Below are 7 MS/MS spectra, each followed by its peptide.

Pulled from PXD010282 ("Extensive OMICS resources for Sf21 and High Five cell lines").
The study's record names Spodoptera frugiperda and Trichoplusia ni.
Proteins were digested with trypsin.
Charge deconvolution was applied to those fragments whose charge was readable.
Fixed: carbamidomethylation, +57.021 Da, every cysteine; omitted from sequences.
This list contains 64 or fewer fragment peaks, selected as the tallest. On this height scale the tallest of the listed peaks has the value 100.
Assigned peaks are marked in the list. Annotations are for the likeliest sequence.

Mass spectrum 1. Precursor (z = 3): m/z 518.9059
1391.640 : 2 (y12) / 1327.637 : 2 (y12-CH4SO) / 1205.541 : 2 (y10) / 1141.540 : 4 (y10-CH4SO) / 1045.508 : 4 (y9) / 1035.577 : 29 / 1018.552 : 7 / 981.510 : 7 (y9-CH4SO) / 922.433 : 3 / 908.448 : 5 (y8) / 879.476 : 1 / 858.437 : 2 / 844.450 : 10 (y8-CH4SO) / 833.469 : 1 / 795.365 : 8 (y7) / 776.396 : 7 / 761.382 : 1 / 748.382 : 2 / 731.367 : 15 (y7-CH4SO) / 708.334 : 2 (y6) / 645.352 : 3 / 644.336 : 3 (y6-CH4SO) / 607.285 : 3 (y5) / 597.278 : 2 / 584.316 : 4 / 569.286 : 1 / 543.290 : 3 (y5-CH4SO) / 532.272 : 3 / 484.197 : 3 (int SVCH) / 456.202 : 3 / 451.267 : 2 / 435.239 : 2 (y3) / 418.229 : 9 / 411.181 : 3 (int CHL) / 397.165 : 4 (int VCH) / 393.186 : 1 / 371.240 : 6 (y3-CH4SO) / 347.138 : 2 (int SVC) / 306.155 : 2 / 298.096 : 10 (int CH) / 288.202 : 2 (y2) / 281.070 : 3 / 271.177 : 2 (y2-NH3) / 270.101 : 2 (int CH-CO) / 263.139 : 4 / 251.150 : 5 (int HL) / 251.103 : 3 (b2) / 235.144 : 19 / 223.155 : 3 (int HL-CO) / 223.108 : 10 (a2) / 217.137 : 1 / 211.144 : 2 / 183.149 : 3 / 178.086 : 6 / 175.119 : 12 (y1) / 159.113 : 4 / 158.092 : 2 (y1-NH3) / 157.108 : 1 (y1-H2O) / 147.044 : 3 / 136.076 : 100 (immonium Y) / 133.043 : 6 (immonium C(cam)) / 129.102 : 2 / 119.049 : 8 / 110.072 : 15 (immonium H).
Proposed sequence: YSVCHLSTGDM[Oxidation]LR
Match confidence: 99%
Mods: oxidation on M11; Elemental formula: C64H103N19O22S2; Error: -0.5 ppm; From protein: Adenylate kinase (LOC118272363, A0A2H1WLV9); Protein positions: 41-53

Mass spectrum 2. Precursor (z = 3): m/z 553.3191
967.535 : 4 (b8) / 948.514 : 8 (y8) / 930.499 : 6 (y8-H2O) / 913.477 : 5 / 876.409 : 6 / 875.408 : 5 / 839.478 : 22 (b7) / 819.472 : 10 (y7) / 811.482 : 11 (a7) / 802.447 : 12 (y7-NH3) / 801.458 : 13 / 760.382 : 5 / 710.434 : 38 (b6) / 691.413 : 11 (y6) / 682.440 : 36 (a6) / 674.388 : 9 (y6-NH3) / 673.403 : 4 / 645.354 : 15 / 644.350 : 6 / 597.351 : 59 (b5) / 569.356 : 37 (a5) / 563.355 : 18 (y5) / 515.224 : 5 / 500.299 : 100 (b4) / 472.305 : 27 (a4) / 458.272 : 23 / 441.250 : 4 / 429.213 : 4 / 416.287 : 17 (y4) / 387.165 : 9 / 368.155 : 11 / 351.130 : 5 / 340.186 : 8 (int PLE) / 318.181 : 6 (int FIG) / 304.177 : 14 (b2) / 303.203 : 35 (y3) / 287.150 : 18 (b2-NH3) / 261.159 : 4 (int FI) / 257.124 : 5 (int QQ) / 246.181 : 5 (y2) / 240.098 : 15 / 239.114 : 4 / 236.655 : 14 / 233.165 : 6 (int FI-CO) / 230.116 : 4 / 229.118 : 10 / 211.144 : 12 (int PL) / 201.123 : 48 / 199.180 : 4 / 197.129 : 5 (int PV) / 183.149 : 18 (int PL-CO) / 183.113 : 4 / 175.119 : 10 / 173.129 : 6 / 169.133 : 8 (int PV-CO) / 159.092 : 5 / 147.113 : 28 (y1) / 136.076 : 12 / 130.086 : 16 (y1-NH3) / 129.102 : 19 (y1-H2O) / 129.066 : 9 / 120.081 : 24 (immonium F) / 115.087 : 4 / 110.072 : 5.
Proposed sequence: FRPVPLEQQFIGVK
Match confidence: 99%
Mods: none; Elemental formula: C79H124N20O19; Error: +0.2 ppm

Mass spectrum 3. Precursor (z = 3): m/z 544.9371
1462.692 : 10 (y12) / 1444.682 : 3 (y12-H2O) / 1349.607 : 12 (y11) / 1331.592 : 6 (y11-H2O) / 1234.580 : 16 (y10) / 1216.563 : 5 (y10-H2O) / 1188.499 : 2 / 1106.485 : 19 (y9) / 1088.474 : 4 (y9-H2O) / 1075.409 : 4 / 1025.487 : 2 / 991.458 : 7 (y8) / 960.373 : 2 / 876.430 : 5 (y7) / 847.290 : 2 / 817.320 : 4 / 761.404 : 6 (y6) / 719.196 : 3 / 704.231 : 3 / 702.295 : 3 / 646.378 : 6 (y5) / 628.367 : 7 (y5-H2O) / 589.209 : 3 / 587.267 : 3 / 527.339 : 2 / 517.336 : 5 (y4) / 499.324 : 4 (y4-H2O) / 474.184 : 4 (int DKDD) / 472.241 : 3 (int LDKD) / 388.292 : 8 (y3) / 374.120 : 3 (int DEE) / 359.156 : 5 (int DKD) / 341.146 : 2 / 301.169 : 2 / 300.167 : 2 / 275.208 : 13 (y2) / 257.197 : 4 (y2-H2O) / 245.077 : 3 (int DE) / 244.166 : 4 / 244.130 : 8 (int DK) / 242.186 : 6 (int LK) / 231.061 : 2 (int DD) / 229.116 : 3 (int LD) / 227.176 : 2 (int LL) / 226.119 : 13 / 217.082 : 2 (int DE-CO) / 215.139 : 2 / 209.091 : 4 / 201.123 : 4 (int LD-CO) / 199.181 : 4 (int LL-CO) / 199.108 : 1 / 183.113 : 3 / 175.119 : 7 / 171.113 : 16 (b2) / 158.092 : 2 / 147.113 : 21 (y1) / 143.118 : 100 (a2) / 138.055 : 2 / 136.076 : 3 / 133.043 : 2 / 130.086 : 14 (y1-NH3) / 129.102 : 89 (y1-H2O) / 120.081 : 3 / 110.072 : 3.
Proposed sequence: GLLDKDDDDEELKK
Match confidence: 99%
Mods: none; Elemental formula: C68H113N17O29; Error: +0.3 ppm; From protein: Nucleolar protein 16 (LOC126912906, A0A2H1V7Q5); Protein positions: 180-193

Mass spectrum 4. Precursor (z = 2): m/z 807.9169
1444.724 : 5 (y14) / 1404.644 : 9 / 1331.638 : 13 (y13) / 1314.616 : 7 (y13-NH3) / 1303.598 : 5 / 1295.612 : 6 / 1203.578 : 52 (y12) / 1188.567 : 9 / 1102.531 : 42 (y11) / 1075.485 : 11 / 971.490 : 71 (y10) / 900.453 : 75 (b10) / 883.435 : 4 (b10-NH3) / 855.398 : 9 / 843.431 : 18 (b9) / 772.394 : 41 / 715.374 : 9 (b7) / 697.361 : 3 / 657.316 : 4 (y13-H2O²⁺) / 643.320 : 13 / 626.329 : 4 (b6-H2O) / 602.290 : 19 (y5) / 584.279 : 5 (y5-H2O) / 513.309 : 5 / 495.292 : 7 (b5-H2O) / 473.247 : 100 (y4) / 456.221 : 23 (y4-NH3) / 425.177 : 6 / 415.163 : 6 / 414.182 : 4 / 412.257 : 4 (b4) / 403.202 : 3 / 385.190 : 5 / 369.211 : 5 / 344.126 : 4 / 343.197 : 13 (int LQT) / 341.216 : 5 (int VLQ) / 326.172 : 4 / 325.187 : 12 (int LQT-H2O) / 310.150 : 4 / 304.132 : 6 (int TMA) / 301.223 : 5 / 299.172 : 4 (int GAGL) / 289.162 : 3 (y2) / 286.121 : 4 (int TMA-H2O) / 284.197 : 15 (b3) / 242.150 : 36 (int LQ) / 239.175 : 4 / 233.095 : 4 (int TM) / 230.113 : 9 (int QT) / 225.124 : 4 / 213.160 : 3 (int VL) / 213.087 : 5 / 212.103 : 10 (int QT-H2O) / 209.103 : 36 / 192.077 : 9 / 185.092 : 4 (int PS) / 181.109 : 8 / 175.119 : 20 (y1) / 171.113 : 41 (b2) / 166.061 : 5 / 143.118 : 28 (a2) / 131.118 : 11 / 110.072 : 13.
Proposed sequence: AVLQTMAGAGLEPSNR
Match confidence: 99%
Mods: none; Elemental formula: C67H115N21O23S; Error: -0.2 ppm

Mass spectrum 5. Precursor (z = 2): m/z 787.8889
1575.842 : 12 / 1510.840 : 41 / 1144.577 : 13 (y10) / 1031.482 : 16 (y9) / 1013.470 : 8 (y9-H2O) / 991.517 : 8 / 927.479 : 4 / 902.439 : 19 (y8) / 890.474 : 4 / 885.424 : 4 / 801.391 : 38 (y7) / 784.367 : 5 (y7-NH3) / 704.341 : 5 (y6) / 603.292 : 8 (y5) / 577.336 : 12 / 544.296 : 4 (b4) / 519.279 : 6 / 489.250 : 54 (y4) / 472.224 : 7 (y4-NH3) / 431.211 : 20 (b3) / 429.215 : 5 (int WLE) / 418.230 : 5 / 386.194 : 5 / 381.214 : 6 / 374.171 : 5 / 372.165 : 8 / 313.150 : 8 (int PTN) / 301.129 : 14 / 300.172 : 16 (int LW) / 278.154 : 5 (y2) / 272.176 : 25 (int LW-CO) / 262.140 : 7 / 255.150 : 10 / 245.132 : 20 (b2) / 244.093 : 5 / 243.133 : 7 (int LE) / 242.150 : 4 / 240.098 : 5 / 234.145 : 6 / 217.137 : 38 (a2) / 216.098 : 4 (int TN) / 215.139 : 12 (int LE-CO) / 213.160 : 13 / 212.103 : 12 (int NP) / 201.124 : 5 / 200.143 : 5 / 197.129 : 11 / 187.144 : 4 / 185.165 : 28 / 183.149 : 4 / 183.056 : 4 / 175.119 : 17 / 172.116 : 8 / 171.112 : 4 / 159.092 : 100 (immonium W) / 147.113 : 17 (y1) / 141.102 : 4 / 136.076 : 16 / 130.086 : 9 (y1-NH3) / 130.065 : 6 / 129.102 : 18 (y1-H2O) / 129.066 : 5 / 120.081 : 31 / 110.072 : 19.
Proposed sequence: MLWLETPTNPNMK
Match confidence: 99%
Mods: none; Elemental formula: C70H111N17O20S2; Error: -0.0 ppm; From protein: cystathionine gamma-lyase (LOC118272150, A0A2H1VG61); Protein positions: 148-160

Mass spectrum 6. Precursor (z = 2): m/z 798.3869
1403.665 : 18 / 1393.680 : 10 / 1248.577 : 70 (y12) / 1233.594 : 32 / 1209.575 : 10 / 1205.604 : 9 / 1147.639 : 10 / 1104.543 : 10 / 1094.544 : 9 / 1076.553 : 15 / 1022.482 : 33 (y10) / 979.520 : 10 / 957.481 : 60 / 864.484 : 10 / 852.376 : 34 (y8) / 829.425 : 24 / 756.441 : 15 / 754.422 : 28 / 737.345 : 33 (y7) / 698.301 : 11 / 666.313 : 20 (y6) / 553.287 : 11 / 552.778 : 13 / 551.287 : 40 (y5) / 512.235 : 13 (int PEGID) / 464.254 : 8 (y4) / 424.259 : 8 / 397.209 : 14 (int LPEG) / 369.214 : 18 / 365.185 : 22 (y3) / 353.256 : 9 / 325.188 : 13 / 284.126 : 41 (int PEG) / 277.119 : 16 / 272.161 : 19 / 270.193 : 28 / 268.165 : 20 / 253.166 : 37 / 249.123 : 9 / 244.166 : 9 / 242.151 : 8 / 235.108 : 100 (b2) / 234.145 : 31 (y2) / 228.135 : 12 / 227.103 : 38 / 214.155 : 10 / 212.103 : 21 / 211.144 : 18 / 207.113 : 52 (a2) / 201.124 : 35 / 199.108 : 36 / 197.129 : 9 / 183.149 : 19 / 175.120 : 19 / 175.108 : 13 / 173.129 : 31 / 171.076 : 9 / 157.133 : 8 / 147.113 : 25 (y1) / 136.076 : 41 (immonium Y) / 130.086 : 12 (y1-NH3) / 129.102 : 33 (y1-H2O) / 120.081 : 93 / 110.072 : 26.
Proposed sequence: YALPEGIDADSVMSK
Match confidence: 99%
Mods: none; Elemental formula: C69H110N16O25S; Error: +2.7 ppm

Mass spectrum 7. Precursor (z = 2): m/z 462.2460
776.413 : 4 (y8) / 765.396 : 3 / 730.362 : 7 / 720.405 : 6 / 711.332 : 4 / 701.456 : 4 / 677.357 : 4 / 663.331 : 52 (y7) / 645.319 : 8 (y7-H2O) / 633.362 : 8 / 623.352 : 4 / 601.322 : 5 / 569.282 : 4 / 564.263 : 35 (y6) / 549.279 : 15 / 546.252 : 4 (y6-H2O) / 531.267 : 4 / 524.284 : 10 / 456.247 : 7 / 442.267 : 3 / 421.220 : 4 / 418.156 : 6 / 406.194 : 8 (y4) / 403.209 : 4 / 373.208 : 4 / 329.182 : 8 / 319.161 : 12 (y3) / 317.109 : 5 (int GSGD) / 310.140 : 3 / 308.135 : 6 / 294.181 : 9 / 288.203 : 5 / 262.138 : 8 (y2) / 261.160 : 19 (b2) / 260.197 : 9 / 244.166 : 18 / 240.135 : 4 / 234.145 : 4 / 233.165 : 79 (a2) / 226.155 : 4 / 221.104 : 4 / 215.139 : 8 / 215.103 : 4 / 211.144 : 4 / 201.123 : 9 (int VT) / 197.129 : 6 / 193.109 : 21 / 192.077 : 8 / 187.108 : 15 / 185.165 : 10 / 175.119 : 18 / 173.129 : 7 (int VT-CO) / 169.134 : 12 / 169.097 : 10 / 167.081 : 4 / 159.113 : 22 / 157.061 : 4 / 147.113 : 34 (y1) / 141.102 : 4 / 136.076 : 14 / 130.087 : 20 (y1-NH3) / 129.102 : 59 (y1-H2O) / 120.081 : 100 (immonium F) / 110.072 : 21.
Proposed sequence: FIVTGSGDK
Match confidence: 98%
Mods: none; Elemental formula: C41H66N10O14; Error: +1.6 ppm